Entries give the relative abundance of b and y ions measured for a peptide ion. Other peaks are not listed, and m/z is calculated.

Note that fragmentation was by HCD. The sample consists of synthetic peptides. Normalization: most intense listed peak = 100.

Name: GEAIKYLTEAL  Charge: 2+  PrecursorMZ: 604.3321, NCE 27
132.102[64.0%] (y1)
187.071[43.0%] (b2)
203.139[83.0%] (y2)
258.108[41.0%] (b3)
332.182[7.0%] (y3)
371.193[18.0%] (b4)
433.229[12.0%] (y4)
503.266[19.0%] (b9++)
538.785[8.0%] (b10++)
662.351[11.0%] (b6)
775.435[35.0%] (b7)
837.472[32.0%] (y7)
876.483[25.0%] (b8)
950.556[15.0%] (y8)
1005.525[100.0%] (b9)
1021.593[23.0%] (y9)
1076.562[48.0%] (b10)

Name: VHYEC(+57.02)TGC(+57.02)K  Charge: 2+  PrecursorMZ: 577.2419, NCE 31
147.113[9.0%] (y1)
237.135[78.0%] (b2)
307.143[12.0%] (y2)
364.165[11.0%] (y3)
400.198[10.0%] (b3)
465.213[9.0%] (y4)
527.708[100.0%] (y8++)
529.241[5.0%] (b4)
625.243[12.0%] (y5)
754.286[26.0%] (y6)
917.349[98.0%] (y7)
1007.371[4.0%] (b8)

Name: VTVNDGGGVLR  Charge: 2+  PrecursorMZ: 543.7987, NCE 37
175.119[38.0%] (y1)
201.123[42.0%] (b2)
288.203[8.0%] (y2)
387.271[3.0%] (y3)
414.235[1.0%] (b4)
444.293[6.0%] (y4)
501.314[12.0%] (y5)
558.336[92.0%] (y6)
673.363[43.0%] (y7)
787.406[100.0%] (y8)
886.474[58.0%] (y9)
987.522[18.0%] (y10)

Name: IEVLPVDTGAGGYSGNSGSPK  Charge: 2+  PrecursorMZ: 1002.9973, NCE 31
147.113[1.0%] (y1)
243.134[100.0%] (b2)
244.166[11.0%] (y2)
331.198[2.0%] (y3)
342.202[76.0%] (b3)
388.219[2.0%] (y4)
455.286[4.0%] (b4)
475.251[3.0%] (y5)
552.339[2.0%] (b5)
589.294[2.0%] (y6)
646.315[6.0%] (y7)
733.348[11.0%] (y8)
775.858[19.0%] (y17++)
832.400[5.0%] (y18++)
896.411[5.0%] (y9)
953.432[6.0%] (y10)
1010.454[19.0%] (y11)
1081.491[7.0%] (y12)
1138.512[15.0%] (y13)
1239.560[15.0%] (y14)
1354.587[16.0%] (y15)
1453.655[4.0%] (y16)
1550.708[41.0%] (y17)
1663.792[2.0%] (y18)

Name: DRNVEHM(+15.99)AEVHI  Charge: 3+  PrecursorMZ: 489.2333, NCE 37
132.102[14.0%] (y1)
269.161[70.0%] (y2)
272.135[5.0%] (b2)
368.229[14.0%] (y3)
376.178[76.0%] (b6++)
386.178[19.0%] (b3)
426.705[5.0%] (y7++)
449.695[50.0%] (b7++)
485.214[32.0%] (b8++)
497.272[4.0%] (y4)
549.735[60.0%] (b9++)
568.309[14.0%] (y5)
599.269[9.0%] (b10++)
614.289[100.0%] (b5)
715.344[4.0%] (y6)
751.348[19.0%] (b6)
852.403[1.0%] (y7)
1098.463[3.0%] (b9)
1197.532[1.0%] (b10)

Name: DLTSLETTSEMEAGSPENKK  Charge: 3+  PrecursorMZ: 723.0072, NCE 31
147.113[26.0%] (y1)
229.118[100.0%] (b2)
275.208[8.3%] (y2)
308.177[3.1%] (y5++)
330.166[35.4%] (b3)
380.203[3.1%] (y7++)
389.251[13.5%] (y3)
415.722[5.2%] (y8++)
417.198[5.2%] (b4)
518.293[4.2%] (y4)
545.763[11.5%] (y10++)
615.346[60.4%] (y5)
653.801[20.8%] (y12++)
702.378[25.0%] (y6)
704.325[20.8%] (y13++)
754.849[51.0%] (y14++)
759.400[59.4%] (y7)
819.370[71.9%] (y15++)
830.437[60.4%] (y8)
875.912[55.2%] (y16++)
919.428[66.7%] (y17++)
959.479[40.6%] (y9)
969.952[84.4%] (y18++)
1090.520[41.7%] (y10)
1219.562[17.7%] (y11)
1306.594[29.2%] (y12)
1407.642[17.7%] (y13)
1408.615[8.3%] (b13)
1508.690[15.6%] (y14)
1637.732[4.2%] (y15)

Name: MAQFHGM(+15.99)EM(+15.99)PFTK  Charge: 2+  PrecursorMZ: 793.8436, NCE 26
147.113[21.0%] (y1)
203.085[6.0%] (b2)
248.160[45.0%] (y2)
331.143[74.0%] (b3)
478.212[25.0%] (b4)
492.282[100.0%] (y4)
548.206[23.0%] (b9++)
555.241[48.0%] (y9++)
615.271[75.0%] (b5)
628.776[36.0%] (y10++)
639.317[17.0%] (y5)
670.267[7.0%] (b11++)
672.292[15.0%] (b6)
692.805[45.0%] (y11++)
720.791[25.0%] (b12++)
728.323[38.0%] (y12++)
768.360[7.0%] (y6)
819.328[6.0%] (b7)
915.395[6.0%] (y7)
948.370[27.0%] (b8)
972.417[96.0%] (y8)
1095.406[68.0%] (b9)
1109.475[55.0%] (y9)
1256.544[28.0%] (y10)
1339.527[16.0%] (b11)

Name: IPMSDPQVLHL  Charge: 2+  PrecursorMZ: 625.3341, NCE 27
132.102[6.0%] (y1)
211.144[9.0%] (b2)
269.161[14.0%] (y2)
342.185[3.0%] (b3)
382.245[3.0%] (y3)
429.217[1.0%] (b4)
481.313[2.0%] (y4)
520.266[2.0%] (y9++)
544.244[10.0%] (b5)
559.787[15.0%] (b10++)
568.792[100.0%] (y10++)
706.425[24.0%] (y6)
821.452[6.0%] (y7)
868.423[7.0%] (b8)
908.484[21.0%] (y8)
981.507[7.0%] (b9)
1039.524[20.0%] (y9)
1136.577[9.0%] (y10)

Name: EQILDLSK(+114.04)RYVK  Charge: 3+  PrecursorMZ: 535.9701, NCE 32
147.113[10.0%] (y1)
246.181[3.0%] (y2)
258.108[8.0%] (b2)
371.193[1.0%] (b3)
404.245[2.0%] (y5++)
447.761[10.0%] (y6++)
504.303[39.0%] (y7++)
561.817[66.0%] (y8++)
565.346[2.0%] (y4)
618.359[100.0%] (y9++)
674.901[63.0%] (y10++)
738.930[2.0%] (y11++)
807.484[4.0%] (y5)
894.516[10.0%] (y6)
1007.600[4.0%] (y7)
1122.627[9.0%] (y8)

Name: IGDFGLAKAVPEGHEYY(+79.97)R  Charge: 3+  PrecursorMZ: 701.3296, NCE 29
171.113[13.0%] (b2)
175.119[5.0%] (y1)
286.140[36.0%] (b3)
424.160[17.0%] (y5++)
433.208[7.0%] (b4)
437.245[2.0%] (b9++)
452.671[37.0%] (y6++)
490.230[15.0%] (b5)
565.719[100.0%] (y8++)
581.212[11.0%] (y3)
603.314[8.0%] (b6)
615.253[11.0%] (y9++)
650.772[11.0%] (y10++)
674.351[7.0%] (b7)
696.867[5.0%] (b14++)
710.255[24.0%] (y4)
714.819[29.0%] (y11++)
750.338[51.0%] (y12++)
761.388[5.0%] (b15++)
802.446[9.0%] (b8)
806.880[16.0%] (y13++)
835.390[45.0%] (y14++)
847.313[7.0%] (y5)
873.483[18.0%] (b9)
904.335[18.0%] (y6)
908.925[21.0%] (y15++)
966.438[16.0%] (y16++)
972.551[33.0%] (b10)
994.949[48.0%] (y17++)
1033.377[6.0%] (y7)
1130.430[64.0%] (y8)
1198.647[6.0%] (b12)
1229.499[6.0%] (y9)
1255.668[4.0%] (b13)
1300.536[7.0%] (y10)

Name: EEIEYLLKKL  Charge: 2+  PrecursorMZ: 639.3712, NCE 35
132.102[6.0%] (y1)
259.092[100.0%] (b2)
260.197[60.0%] (y2)
372.177[15.0%] (b3)
388.292[51.0%] (y3)
389.265[2.0%] (y6++)
453.787[8.0%] (y7++)
501.376[30.0%] (y4)
510.329[13.0%] (y8++)
573.824[7.0%] (b9++)
574.850[2.0%] (y9++)
614.460[22.0%] (y5)
664.282[6.0%] (b5)
777.367[4.0%] (b6)
777.523[35.0%] (y6)
906.566[35.0%] (y7)
1019.650[16.0%] (y8)
1146.641[2.0%] (b9)
1148.693[1.0%] (y9)